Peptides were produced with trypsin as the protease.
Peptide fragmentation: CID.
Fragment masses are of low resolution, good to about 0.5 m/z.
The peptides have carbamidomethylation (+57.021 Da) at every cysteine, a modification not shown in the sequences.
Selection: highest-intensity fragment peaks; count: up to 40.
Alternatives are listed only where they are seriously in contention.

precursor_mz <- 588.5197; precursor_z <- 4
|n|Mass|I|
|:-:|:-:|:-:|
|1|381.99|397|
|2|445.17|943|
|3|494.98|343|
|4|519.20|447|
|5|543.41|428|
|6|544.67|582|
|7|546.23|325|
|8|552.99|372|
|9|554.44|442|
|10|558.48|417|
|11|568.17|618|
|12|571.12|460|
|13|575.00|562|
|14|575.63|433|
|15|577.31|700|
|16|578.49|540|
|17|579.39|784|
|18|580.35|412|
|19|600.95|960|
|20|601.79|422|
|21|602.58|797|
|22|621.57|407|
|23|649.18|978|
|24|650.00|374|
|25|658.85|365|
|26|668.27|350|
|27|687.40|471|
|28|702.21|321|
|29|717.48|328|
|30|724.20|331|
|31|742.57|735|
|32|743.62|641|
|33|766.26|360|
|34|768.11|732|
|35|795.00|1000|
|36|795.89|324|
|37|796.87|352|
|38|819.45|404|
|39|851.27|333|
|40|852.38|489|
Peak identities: no ion series assigned
Candidate sequences: no reliable match
Precursor neutral mass: 2350.050 Da